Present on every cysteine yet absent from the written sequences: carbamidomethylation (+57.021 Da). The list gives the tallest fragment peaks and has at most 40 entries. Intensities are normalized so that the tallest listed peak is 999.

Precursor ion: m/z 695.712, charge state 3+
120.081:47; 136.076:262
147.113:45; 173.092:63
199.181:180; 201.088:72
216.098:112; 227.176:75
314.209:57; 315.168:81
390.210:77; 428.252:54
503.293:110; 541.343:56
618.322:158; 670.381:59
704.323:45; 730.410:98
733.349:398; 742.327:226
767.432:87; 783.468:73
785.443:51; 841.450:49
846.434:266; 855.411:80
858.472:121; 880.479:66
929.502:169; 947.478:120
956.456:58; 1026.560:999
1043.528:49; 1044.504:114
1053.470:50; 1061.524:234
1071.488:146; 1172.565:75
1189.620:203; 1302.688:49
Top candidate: LISQVLELQNTLDDLSQR
Estimated confidence: high, 99%
Share of listed intensity explained: 41%
Cleavages seen: 11 of 17
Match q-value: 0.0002
Order not fixed by the main ion series: Q4-V5, L6-E7, L8-Q9, S16-R18
Marked peaks: 390.210 (y3), 503.293 (y4), 618.322 (y5), 733.349 (y6), 846.434 (y7), 947.478 (y8), 1061.524 (y9), 227.176 (b2), 314.209 (b3), 541.343 (b5), 783.468 (b7), 1043.528 (y9-H2O), 1044.504 (y9-NH3), 1172.565 (y10-NH3), 199.181 (a2), 315.168 (internal SQV), 428.252 (internal ISQV)

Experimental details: Species listed for the study: Spodoptera frugiperda and Trichoplusia ni. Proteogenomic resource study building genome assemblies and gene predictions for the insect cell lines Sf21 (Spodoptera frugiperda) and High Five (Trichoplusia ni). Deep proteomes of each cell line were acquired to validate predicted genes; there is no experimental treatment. Sample details: strain: High Five; material: cells; extract: tryptic peptides, high pH reversed-phase prefractionated; method: MaxQuant Andromeda peak list, HCD FTMS. Digestion: trypsin. Multiply charged fragments may be listed at their singly charged m/z, since the data were charge-deconvoluted.